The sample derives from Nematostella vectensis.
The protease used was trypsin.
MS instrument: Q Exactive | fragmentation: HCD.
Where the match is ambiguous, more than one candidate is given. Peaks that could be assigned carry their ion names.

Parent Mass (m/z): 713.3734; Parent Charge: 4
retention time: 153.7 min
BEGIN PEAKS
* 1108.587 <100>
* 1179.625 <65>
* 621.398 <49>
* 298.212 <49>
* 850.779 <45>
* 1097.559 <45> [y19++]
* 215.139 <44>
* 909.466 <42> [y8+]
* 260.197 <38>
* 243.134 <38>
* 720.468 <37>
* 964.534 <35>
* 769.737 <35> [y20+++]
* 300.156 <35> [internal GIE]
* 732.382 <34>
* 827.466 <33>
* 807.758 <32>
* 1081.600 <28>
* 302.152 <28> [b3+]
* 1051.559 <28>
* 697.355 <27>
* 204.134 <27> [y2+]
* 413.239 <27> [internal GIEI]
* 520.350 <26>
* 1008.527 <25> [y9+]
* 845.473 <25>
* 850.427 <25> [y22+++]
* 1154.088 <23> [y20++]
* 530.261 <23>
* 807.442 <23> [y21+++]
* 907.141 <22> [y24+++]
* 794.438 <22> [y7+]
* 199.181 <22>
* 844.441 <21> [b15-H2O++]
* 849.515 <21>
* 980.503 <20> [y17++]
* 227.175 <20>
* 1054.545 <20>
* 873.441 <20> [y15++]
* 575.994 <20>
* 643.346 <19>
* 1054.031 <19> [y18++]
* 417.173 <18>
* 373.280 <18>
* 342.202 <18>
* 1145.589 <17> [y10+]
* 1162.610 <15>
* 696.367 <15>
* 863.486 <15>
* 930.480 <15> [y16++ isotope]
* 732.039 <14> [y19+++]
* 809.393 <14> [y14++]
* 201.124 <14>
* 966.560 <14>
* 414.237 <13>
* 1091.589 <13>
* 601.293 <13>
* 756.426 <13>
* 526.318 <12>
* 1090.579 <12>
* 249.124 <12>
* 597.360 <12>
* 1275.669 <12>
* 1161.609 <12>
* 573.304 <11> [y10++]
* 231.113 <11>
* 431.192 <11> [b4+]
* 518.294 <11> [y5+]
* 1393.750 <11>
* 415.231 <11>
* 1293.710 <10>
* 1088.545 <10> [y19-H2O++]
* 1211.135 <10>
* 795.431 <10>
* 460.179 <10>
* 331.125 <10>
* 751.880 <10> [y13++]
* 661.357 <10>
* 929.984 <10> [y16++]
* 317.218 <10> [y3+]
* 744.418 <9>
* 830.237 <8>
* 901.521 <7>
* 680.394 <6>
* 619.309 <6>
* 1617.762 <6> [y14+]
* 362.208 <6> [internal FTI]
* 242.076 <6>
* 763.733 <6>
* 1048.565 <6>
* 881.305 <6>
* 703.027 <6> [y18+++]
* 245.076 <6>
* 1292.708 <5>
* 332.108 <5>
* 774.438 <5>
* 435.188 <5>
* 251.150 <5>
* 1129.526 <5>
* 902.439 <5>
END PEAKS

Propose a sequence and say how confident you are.
MGIEILSFTIKDIEDHVDYLNSLGK (confident)
Likely interfering peptide: AILLDAFTIAGSDEVTFILK/3 at m/z 713.07, with y2+ 260.197, b3+ 298.212, y3+ 373.280, y4+ 520.350, b6+ 597.360, y5+ 621.398, y6+ 720.468, b8+ 845.473, y8+ 964.534, y9+ 1051.559, y10+ 1108.587, y11+ 1179.625, y12+ 1292.708, y13+ 1393.750